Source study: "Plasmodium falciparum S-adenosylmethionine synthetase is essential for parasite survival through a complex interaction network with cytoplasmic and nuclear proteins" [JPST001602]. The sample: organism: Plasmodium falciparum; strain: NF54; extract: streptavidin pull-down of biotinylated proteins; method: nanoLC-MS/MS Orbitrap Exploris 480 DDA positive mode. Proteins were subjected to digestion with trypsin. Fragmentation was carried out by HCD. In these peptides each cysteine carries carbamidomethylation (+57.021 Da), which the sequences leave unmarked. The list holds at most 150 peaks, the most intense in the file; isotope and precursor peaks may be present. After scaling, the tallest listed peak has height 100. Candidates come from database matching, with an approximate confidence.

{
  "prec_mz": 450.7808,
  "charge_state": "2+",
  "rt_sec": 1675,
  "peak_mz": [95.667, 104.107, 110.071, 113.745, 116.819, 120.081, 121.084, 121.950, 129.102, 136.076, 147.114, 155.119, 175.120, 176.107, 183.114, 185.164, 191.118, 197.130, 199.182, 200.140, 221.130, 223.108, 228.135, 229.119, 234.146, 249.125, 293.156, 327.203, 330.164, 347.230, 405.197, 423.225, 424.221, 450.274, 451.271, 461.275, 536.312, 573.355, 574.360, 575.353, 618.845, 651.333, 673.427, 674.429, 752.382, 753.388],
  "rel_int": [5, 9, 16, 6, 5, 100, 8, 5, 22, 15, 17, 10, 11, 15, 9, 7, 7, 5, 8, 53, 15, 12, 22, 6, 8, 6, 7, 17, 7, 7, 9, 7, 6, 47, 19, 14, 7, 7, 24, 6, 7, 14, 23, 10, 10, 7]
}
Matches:
1) NLVINLSK, 0.50
2) NIVLNLSK, 0.50
The sequence fits with Ile and with Leu.
Neutral mass: 899.547 Da
Annotation (top candidate): 129.102 y1-H2O, 147.114 y1, 200.140 a2, 228.135 b2, 234.146 y2, 327.203 b3, 347.230 y3, 461.275 y4, 574.360 y5, 673.427 y6, 674.429 y6 M+1